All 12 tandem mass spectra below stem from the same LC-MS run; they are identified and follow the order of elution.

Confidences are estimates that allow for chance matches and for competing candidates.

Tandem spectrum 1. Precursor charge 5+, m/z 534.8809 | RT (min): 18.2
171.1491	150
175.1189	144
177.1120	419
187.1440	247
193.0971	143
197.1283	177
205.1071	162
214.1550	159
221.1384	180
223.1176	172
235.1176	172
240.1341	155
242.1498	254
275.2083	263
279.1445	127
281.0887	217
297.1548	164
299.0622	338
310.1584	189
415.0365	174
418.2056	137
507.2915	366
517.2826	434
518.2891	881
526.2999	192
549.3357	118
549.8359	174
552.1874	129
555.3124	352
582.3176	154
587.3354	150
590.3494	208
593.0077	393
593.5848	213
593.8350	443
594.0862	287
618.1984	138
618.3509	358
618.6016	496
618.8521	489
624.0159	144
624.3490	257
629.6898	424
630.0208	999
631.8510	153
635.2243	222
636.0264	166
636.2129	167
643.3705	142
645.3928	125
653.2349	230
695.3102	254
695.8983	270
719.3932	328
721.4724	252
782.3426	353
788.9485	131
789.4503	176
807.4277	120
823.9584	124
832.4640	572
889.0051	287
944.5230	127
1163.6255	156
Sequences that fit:
1) GNC(cam)GYTLQLSSVKVTNTKESVEKK (probable)
Matched intensity: 28%
Bond coverage: 11 of 23
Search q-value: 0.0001
Fragment matches: 832.46 = y15^2 | 593.01 = y16^3 | 555.31 = y15^3 | 719.39 = y6 | 889.01 = y16^2 | 695.90 = y12^2 | 275.21 = y2 | 653.23 = b6 | 635.22 = b6-18 | 590.35 = y5 | 526.30 = y14^3 | 789.45 = y14^2 iso1 | 636.21 = b6-17 | 1163.63 = y10 | 582.32 = y10^2 | 631.85 = y11^2 | 788.95 = y14^2 | 552.19 = b5 | 944.52 = y17-17^2 | 823.96 = y15-17^2

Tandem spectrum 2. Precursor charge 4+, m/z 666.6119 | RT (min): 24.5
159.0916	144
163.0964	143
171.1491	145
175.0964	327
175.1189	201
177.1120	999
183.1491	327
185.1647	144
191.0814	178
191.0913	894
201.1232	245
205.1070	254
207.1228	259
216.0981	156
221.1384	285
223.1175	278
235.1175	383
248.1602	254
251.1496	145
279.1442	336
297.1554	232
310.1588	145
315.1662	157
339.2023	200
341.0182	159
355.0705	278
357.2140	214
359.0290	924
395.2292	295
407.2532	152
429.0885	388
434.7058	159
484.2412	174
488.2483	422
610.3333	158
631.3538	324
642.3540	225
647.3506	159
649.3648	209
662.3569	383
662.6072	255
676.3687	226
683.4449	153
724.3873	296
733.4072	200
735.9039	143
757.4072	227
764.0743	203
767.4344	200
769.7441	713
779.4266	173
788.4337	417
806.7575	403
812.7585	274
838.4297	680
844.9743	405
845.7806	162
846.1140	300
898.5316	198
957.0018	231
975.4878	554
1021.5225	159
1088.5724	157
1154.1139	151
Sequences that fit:
1) KVEPSNHVRLAATTALHNSLEFTK (probable)
Matched intensity: 39%
Bond coverage: 10 of 23
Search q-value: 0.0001
Species: Drosophila melanogaster
Fragment matches: 769.74 = y21^3 | 838.43 = y7 | 975.49 = y8 | 488.25 = y8^2 | 788.43 = b15^2 | 844.97 = b16^2 | 662.36 = parent-17^4 | 846.11 = y23^3 iso1 | 724.39 = y6 | 395.23 = y3 | 812.76 = y22^3 | 662.61 = parent-17^4 iso1 | 248.16 = y2 | 297.16 = int(NSL-18) | 676.37 = b19^3 | 357.21 = b3 | 339.20 = b3-18 | 779.43 = b15-18^2 | 845.78 = y23^3 | 647.35 = b18^3 | 1088.57 = y9 | 315.17 = int(NSL) | 1154.11 = y21^2

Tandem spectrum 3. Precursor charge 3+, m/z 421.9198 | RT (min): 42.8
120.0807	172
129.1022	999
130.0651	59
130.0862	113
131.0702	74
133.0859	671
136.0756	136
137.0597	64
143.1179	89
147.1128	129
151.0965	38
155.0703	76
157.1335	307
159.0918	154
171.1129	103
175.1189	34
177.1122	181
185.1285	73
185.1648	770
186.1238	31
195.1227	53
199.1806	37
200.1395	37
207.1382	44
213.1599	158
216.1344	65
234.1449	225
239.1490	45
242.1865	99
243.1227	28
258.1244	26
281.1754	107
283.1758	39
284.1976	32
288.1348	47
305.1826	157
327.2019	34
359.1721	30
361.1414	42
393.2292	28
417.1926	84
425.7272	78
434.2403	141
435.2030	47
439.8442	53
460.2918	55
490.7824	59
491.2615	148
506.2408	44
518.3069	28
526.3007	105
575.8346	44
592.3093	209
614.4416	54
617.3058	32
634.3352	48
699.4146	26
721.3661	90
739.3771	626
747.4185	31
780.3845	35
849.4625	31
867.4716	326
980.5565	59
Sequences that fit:
1) LVALKFTWASK (confident)
Matched intensity: 73%
Bond coverage: 10 of 10
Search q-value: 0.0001
Species: Drosophila melanogaster
Fragment matches: 129.10 = y1-18 | 185.16 = a2 | 739.38 = y6 | 867.47 = y7 | 157.13 = int(AL-28) | 234.14 = y2 | 592.31 = y5 | 120.08 = immonium F | 213.16 = b2 | 305.18 = y3 | 159.09 = immonium W | 491.26 = y4 | 434.24 = y7^2 | 147.11 = y1 | 130.09 = y1-17 | 526.30 = y9^2 | 171.11 = int(VA) | 242.19 = int(LK) | 721.37 = y6-18 | 143.12 = int(VA-28) | 417.19 = int(FTW-18) | 425.73 = y7-17^2 | 185.13 = int(AL) | 216.13 = y2-18 | 980.56 = y8 | 490.78 = y8^2 | 460.29 = int(ALKF) | 435.20 = int(FTW) | 288.13 = int(TW) | 506.24 = int(FTWA) | 575.83 = y10^2 | 284.20 = b3 | 849.46 = y7-18 | 359.17 = int(TWA) | 258.12 = int(WA)

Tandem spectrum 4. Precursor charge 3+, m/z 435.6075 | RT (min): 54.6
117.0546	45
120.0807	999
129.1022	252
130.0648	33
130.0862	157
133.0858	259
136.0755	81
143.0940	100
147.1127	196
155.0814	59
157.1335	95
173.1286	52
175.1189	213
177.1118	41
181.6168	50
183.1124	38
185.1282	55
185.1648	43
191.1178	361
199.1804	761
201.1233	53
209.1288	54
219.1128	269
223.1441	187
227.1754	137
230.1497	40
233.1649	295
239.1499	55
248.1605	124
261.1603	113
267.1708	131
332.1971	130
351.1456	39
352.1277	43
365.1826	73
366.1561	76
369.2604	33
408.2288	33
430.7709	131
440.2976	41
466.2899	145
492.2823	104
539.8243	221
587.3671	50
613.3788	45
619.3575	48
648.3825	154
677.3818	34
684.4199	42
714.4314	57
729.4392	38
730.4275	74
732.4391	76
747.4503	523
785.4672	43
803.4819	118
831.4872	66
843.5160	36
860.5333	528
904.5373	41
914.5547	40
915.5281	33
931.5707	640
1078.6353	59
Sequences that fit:
1) LLFAIVRPFTK (confident)
Matched intensity: 73%
Bond coverage: 8 of 10
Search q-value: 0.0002
Species: Drosophila melanogaster
Fragment matches: 120.08 = immonium F | 199.18 = a2 | 931.57 = y8 | 860.53 = y7 | 747.45 = y6 | 191.12 = int(FA-28) | 233.16 = int(LF-28) | 219.11 = int(FA) | 129.10 = y1-18 | 539.82 = y9^2 | 147.11 = y1 | 130.09 = y1-17 | 648.38 = y5 | 466.29 = y8^2 | 227.18 = b2 | 430.77 = y7^2 | 332.20 = int(LFA) | 248.16 = y2 | 261.16 = int(LF) | 492.28 = y4 | 157.13 = int(AI-28) | 730.43 = y6-17 | 1078.64 = y9 | 185.13 = int(AI) | 440.30 = int(AIVR) | 230.15 = y2-18 | 729.44 = y6-18 | 843.52 = y7-17 | 369.26 = int(IVR)

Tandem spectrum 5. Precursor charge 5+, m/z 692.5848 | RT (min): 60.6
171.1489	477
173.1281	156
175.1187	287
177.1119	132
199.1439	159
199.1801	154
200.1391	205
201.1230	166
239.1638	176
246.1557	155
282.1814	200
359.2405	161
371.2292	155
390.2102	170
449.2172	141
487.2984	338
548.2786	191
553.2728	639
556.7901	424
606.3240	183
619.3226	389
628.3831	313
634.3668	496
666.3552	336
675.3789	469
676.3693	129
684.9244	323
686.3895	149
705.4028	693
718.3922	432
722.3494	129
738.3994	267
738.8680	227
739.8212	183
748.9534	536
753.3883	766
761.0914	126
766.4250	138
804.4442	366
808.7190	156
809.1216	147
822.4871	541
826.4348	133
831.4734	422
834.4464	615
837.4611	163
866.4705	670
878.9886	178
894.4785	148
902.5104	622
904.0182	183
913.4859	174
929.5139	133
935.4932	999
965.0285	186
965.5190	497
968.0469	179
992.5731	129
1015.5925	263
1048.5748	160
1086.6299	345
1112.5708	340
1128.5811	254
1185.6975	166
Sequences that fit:
1) VVSRPPGPLSSALHMKVLLANENITEAFQIAR (probable)
Matched intensity: 29%
Bond coverage: 13 of 31
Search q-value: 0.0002
Species: Drosophila melanogaster
Fragment matches: 935.49 = y8 | 705.40 = y6 | 834.45 = y7 | 634.37 = y5 | 171.15 = a2 | 804.44 = b23^3 | 487.30 = y4 | 175.12 = y1 | 738.87 = y13^2 | 878.99 = b17^2 | 359.24 = y3 | 1048.57 = y9 | 199.14 = b2 | 246.16 = y2 | 766.43 = b22^3
Likely co-fragmented peptide: VTVALALVGIGGMGK, charge 2, m/z 693.41; its peaks: 201.12 = b2 | 371.23 = b4 | 449.22 = y5 | 619.32 = y7 | 718.39 = y8 | 831.47 = y9 | 902.51 = y10 | 1015.59 = y11 | 1086.63 = y12 | 1185.70 = y13

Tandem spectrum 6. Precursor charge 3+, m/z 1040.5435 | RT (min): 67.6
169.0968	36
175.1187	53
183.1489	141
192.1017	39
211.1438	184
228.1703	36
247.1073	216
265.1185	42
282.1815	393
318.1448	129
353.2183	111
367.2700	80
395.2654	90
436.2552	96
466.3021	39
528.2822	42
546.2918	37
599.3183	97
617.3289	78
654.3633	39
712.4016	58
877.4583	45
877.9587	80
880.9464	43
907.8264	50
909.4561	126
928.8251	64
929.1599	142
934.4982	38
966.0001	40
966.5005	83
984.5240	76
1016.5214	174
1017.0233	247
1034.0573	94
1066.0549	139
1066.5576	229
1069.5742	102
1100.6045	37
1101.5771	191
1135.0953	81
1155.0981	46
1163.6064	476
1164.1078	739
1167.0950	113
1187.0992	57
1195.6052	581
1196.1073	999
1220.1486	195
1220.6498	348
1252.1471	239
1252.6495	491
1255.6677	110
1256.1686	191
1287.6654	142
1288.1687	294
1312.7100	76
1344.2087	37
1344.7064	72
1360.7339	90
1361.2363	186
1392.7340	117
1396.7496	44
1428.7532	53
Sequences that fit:
1) YTAPLAIGMAVTLGHLGTIRYTGASM(ox)NPAR (confident)
Matched intensity: 90%
Bond coverage: 15 of 29
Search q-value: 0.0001
Species: Drosophila melanogaster
Fragment matches: 1196.11 = y23^2 iso1 | 1164.11 = y23-64^2 iso1 | 1195.61 = y23^2 | 1252.65 = y24^2 iso1 | 1163.61 = y23-64^2 | 282.18 = int(APL) | 1220.65 = y24-64^2 iso1 | 1288.17 = y25^2 iso1 | 1017.02 = y19^2 iso1 | 1252.15 = y24^2 | 1066.56 = y20^2 iso1 | 247.11 = b2-18 | 1220.15 = y24-64^2 | 1101.58 = y21^2 | 1256.17 = y25-64^2 iso1 | 1361.24 = y27-64^2 iso1 | 1016.52 = y19^2 | 1287.67 = y25^2 | 929.16 = y27^3 iso1 | 1066.05 = y20^2 | 318.14 = b3-18 | 909.46 = y17^2 | 1392.73 = y27^2 | 1167.10 = y22^2 | 353.22 = int(APLA) | 1255.67 = y25-64^2 | 1069.57 = y21-64^2 | 599.32 = b6-18 | 1034.06 = y20-64^2 | 395.27 = int(PLAI) | 1360.73 = y27-64^2 | 966.50 = y18^2 iso1 | 1135.10 = y22-64^2 | 877.96 = y17-64^2 iso1 | 617.33 = b6 | 984.52 = y19-64^2 | 1344.71 = y26^2 iso1 | 928.83 = y27^3 | 712.40 = b7-18 | 1187.10 = y23-17^2 | 175.12 = y1 | 877.46 = y17-64^2 | 880.95 = y16^2 | 528.28 = b5-18 | 265.12 = b2 | 966.00 = y18^2 | 1344.21 = y26^2 | 1100.60 = b21^2 | 546.29 = b5

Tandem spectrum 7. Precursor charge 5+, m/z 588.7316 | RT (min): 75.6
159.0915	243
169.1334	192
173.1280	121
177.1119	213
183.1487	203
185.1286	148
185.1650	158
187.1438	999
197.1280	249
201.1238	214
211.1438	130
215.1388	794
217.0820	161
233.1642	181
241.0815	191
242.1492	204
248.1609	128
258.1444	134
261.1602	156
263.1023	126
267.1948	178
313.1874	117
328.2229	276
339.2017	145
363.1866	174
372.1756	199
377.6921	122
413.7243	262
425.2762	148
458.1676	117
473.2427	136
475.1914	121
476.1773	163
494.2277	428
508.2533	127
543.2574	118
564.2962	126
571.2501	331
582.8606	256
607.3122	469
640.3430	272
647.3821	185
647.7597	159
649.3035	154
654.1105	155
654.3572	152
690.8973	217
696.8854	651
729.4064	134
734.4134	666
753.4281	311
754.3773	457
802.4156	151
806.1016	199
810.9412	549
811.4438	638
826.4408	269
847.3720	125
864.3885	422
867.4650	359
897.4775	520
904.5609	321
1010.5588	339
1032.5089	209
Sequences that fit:
1) TLLPVETSRFQSISSEFLGLMKKVTK (probable)
Matched intensity: 28%
Bond coverage: 11 of 25
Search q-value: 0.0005
Species: Drosophila melanogaster
Fragment matches: 187.14 = a2 | 215.14 = b2 | 734.41 = y13^2 | 904.56 = y8 | 328.22 = b3 | 582.86 = y10^2 | 197.13 = b2-18 | 690.90 = y12^2 | 806.10 = y21^3 | 647.38 = y11^2 | 425.28 = b4 | 729.41 = y19^3 | 248.16 = y2

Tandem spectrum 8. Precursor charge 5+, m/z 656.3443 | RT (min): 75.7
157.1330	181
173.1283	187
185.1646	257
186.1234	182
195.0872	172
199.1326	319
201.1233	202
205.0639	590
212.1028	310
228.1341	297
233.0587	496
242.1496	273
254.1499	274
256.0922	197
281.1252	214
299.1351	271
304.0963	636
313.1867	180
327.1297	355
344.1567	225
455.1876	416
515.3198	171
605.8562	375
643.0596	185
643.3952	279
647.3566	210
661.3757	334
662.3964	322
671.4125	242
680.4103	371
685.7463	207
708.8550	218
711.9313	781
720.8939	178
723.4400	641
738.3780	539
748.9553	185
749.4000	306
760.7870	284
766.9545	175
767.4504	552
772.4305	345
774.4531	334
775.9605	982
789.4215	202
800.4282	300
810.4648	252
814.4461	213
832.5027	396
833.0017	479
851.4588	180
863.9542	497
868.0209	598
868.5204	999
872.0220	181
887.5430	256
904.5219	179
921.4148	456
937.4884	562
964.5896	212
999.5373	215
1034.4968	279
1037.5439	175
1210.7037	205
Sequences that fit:
1) GTGGRSSFNGIVATVFGATGFVGRYVC(cam)NKLGK (probable)
Matched intensity: 13%
Bond coverage: 8 of 31
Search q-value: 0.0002
Fragment matches: 937.49 = y17^2 | 863.95 = y16^2 | 921.41 = b10 | 749.40 = y13^2 | 1034.50 = b11 | 647.36 = y11^2 | 186.12 = y2-18 | 720.89 = y12^2 | 1037.54 = y19^2

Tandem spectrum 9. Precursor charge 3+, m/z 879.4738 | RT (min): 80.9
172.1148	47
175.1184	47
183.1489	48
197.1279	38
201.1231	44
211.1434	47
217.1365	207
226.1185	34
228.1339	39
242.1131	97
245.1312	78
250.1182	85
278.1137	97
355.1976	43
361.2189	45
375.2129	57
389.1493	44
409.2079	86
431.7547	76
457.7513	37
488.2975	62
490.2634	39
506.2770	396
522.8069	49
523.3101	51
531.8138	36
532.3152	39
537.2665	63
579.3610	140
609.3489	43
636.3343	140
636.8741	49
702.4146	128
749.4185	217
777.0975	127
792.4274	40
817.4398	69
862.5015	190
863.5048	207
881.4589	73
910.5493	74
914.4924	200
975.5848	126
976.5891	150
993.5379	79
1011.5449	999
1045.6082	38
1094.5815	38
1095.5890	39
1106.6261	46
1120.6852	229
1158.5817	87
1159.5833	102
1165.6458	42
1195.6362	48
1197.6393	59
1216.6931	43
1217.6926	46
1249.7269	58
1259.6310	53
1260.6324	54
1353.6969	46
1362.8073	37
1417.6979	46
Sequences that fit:
1) MLPPDVQVILLSATM(ox)PPDVLEVSR (confident)
Matched intensity: 54%
Bond coverage: 13 of 23
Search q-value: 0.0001
Fragment matches: 1011.54 = y9 | 506.28 = y9^2 | 217.14 = a2 | 914.49 = y8 | 636.33 = int(PPDVQV) | 702.41 = y6 | 1159.58 = y10 iso1 | 1158.58 = y10 | 409.21 = int(PPDV) | 993.54 = b9 | 245.13 = b2 | 817.44 = y7 | 537.27 = int(PPDVQ) | 1260.63 = y11 iso1 | 1259.63 = y11 | 183.15 = int(LP-28) | 1195.64 = y11-64 | 175.12 = y1 | 211.14 = int(LP) | 1353.70 = y13-64 | 1417.70 = y13 | 1106.63 = b10 | 361.22 = y3 | 201.12 = int(LS) | 228.13 = int(VQ) | 490.26 = y4 | 1095.59 = y10-64 iso1 | 1094.58 = y10-64 | 457.75 = y8^2
Likely co-fragmented peptide: NYSGNISISLQVLEPIAFIPVHVK, charge 3, m/z 880.16; its peaks: 278.11 = b2 | 579.36 = y5 | 910.55 = y8 | 1120.69 = y10 | 1249.73 = y11 | 1362.81 = y12

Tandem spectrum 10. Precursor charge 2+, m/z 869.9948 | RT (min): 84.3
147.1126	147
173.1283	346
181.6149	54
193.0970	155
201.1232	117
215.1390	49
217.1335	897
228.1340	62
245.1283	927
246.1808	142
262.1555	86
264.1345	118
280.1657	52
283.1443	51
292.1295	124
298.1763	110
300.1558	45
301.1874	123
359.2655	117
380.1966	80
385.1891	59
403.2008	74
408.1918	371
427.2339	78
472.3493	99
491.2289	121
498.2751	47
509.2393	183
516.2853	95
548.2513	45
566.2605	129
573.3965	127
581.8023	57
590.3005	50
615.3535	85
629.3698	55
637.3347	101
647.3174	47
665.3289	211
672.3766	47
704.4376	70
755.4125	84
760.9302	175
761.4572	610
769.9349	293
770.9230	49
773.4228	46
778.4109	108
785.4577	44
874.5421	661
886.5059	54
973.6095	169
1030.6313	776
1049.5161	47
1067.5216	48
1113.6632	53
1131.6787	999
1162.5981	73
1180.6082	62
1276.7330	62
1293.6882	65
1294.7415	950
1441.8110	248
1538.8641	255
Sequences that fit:
1) SLPFYTGVLGMTLLVK (confident)
Matched intensity: 80%
Bond coverage: 14 of 15
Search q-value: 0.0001
Species: Drosophila melanogaster
Fragment matches: 1131.68 = y11 | 1294.74 = y12 | 245.13 = int(PF) | 217.13 = int(PF-28) | 1030.63 = y10 | 874.54 = y8 | 761.46 = y7 | 408.19 = int(PFY) | 173.13 = a2 | 769.93 = y14^2 | 1538.86 = y14 | 1441.81 = y13 | 665.33 = int(PFYTGV) | 509.24 = int(PFYT) | 760.93 = y14-18^2 | 973.61 = y9 | 147.11 = y1 | 246.18 = y2 | 566.26 = int(PFYTG) | 573.40 = y5 | 359.27 = y3 | 201.12 = b2 | 298.18 = b3 | 472.35 = y4 | 427.23 = b4-18 | 403.20 = int(LGMT) | 704.44 = y6 | 1276.73 = y12-18 | 1113.66 = y11-18 | 280.17 = b3-18 | 590.30 = b5-18 | 215.14 = int(TL)

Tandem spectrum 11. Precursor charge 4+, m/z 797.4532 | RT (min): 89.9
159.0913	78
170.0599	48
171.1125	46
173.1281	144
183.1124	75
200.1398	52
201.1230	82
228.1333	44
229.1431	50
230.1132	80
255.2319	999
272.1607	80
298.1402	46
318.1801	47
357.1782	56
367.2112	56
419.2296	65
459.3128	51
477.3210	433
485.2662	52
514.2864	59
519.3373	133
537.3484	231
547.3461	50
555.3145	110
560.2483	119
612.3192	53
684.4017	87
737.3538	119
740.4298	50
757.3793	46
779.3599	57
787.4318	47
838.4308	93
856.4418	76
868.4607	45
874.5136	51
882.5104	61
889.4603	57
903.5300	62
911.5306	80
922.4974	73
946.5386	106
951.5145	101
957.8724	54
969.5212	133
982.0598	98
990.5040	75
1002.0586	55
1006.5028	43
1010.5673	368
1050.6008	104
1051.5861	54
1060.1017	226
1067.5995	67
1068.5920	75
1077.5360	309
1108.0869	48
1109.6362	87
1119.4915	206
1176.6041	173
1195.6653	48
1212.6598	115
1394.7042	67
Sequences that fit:
1) VPSTAVVDSIVVGAQGDIRNALINLHLSSLK (probable)
Matched intensity: 30%
Bond coverage: 12 of 30
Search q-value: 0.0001
Fragment matches: 1010.57 = y19^2 | 1060.10 = y20^2 | 969.52 = b10 | 555.31 = b6 | 946.54 = y17^2 | 951.51 = b10-18 | 982.06 = y18^2 | 838.43 = b9-18 | 684.40 = y6 | 1109.64 = y21^2 | 272.16 = int(TAV) | 911.53 = y8 | 856.44 = b9 | 1068.59 = b11 | 882.51 = y16^2 | 357.18 = int(PSTA) | 1002.06 = y19-17^2 | 1051.59 = y20-17^2 | 547.35 = y5 | 1195.67 = b24^2 | 228.13 = int(VGA)

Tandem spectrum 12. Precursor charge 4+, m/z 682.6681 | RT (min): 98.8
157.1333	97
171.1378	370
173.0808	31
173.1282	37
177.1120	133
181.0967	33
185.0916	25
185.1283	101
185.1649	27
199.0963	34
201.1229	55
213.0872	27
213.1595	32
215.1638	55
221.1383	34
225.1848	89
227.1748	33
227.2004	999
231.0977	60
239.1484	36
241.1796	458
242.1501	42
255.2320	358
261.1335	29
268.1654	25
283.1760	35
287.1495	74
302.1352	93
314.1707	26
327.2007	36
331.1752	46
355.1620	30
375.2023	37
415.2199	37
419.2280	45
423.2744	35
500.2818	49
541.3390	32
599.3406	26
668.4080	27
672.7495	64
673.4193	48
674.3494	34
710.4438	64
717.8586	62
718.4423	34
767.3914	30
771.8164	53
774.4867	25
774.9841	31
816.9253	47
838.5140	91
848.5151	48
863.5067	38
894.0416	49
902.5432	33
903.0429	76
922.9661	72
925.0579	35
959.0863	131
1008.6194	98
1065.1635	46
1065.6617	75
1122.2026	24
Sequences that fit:
1) IATEALLVLQQLVKVIRPLEPNAAK (probable)
Matched intensity: 25%
Bond coverage: 10 of 24
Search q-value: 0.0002
Species: Drosophila melanogaster
Fragment matches: 959.09 = y17^2 | 185.13 = b2 | 1008.62 = y18^2 | 157.13 = a2 | 302.14 = int(ATE) | 838.51 = y15^2 | 1065.66 = y19^2 iso1 | 672.75 = y18^3 | 710.44 = y19^3 | 201.12 = y2-17 | 771.82 = y21^3 | 500.28 = y5 | 848.52 = y23^3 | 1065.16 = y19^2 | 415.22 = b4 | 902.54 = y16^2 | 774.98 = y14^2 iso1 | 668.41 = y12^2 | 314.17 = int(EAL) | 599.34 = b6 | 774.49 = y14^2 | 268.17 = b3-18

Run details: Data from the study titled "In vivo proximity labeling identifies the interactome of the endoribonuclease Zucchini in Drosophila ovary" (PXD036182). In terms of species, the sample is from Drosophila melanogaster. Recorded for this sample: material: ovary; genotype: transgenic Zucchini-TurboID; treatment: bait: Zucchini-TurboID; extract: streptavidin-enriched biotinylated peptides. Proteins were digested with trypsin. MS/MS on Orbitrap Eclipse, fragmentation by HCD.